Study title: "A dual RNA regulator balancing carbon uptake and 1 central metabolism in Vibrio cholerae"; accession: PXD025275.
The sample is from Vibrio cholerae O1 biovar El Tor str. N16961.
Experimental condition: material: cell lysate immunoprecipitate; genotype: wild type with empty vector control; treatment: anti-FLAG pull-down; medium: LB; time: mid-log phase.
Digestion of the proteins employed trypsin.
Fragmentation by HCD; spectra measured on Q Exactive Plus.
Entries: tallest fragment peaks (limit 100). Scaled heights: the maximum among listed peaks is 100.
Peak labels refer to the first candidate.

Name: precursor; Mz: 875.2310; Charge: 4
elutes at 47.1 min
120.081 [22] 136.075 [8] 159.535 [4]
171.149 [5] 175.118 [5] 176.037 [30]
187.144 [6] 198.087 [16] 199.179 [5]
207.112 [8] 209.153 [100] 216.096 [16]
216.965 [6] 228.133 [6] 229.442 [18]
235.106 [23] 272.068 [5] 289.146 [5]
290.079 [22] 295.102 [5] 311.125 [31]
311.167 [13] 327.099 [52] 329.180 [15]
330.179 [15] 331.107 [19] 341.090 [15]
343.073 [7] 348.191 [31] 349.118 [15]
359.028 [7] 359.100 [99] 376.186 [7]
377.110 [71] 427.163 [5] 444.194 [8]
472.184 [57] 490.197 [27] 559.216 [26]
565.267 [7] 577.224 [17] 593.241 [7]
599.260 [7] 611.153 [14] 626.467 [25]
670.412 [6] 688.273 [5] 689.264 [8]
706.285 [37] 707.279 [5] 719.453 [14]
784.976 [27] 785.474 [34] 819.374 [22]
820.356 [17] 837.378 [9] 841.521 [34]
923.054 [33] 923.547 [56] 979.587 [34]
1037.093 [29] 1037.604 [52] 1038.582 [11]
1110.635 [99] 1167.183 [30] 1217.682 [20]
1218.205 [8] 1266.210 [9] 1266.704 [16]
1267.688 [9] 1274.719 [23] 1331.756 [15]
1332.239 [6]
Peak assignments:
| m/z | ion |
|---|---|
| 175.118 | y1 |
| 719.453 | y12++ |
| 784.976 | y13++ |
| 841.521 | y14++ |
| 923.054 | y15++ |
| 979.587 | y16++ |
| 1037.093 | y17++ |
| 1110.635 | y18++ |
| 1167.183 | y19++ |
| 1274.719 | y21++ |
| 176.037 | b1 |
| 290.079 | b2 |
| 377.110 | b3 |
| 490.197 | b4 |
| 577.224 | b5 |
| 837.378 | b7 |
| 1266.210 | y21-NH3++ |
| 272.068 | b2-H2O |
| 359.100 | b3-H2O |
| 472.184 | b4-H2O |
| 559.216 | b5-H2O |
| 706.285 | b6-H2O |
| 819.374 | b7-H2O |
| 820.356 | b7-NH3 |
| 349.118 | a3 |
| 198.087 | internal-NT-H2O |
| 207.112 | internal-SF-CO |
| 216.096 | internal-NT |
| 228.133 | internal-IN |
| 235.106 | internal-SF |
| 311.167 | internal-INT-H2O |
| 329.180 | internal-INT |
| 330.179 | internal-LSF-H2O |
| 348.191 | internal-LSF |
| 376.186 | internal-LFD |
| 120.081 | imm F |
| 136.075 | imm Y |
| 785.474 | y13++ isotope |
| 923.547 | y15++ isotope |
| 1266.704 | y21-NH3++ isotope |
Assignment: [+27.9949]-M[+15.9949]NSLSFLINTLFDLYIMVVILRIWLQAAR, 0.90
Modified residues: formylation on the N-terminus and oxidation on M1 | Molecular formula: C164H261N39O41S2 | Calculated monoisotopic mass: 3496.8979 Da | Explained intensity: 68% | From protein: YggT family protein (VC_0459, Q9KUQ6) | Species: Vibrio cholerae | Stretches of unproven order: F6-L7, N9-T10, V18-A28